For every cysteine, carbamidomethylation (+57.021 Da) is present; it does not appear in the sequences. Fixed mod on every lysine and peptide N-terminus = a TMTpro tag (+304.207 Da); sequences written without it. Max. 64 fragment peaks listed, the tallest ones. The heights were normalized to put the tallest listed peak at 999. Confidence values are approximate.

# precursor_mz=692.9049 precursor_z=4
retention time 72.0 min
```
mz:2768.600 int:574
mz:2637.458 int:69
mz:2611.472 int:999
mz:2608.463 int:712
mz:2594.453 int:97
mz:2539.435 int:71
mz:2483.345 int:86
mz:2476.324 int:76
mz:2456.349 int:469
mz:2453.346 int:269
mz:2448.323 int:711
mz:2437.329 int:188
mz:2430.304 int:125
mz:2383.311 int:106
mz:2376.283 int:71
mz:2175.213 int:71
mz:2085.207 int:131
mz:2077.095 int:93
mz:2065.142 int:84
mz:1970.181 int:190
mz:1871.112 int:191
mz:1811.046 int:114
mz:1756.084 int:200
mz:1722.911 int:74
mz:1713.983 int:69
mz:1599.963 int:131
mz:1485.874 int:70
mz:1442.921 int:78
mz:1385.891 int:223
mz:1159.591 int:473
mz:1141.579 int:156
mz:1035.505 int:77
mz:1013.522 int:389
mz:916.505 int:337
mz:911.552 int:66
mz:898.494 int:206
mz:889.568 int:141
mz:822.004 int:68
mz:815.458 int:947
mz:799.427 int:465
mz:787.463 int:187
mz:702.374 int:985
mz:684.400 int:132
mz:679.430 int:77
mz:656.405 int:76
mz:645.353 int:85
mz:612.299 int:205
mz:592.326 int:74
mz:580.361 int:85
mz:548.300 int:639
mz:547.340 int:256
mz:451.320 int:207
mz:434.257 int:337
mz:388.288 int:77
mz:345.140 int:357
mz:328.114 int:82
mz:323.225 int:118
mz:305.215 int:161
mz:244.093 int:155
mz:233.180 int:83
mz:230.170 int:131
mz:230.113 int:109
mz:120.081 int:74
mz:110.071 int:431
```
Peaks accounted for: 451.320 [y1] | 580.361 [y2] | 679.430 [y3] | 889.568 [y5] | 822.004 [y9^2] | 1756.084 [y10] | 1871.112 [y11] | 1970.181 [y12] | 2085.207 [y13] | 434.257 [b1] | 547.340 [b2] | 684.400 [b3] | 799.427 [b4] | 898.494 [b5] | 1013.522 [b6] | 656.405 [a3] | 2768.600 [precursor] | 110.071 [immonium H] | 305.215 [cleaved tag]
First choice: ELHDVDLAEVKPLVEK with a sodium ion in place of a proton (+21.982 Da) (unlocalised) (90%)

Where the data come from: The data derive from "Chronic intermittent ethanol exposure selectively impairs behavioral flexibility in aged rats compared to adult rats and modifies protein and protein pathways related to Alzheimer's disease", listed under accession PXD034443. Organism: Rattus norvegicus. The sample: material: hippocampus; time: aged (70 weeks old at start); tmt mix: ethanol gavage and water gavage rats; fraction: 24. The proteins underwent trypsin digestion. Data were collected on Q Exactive HF.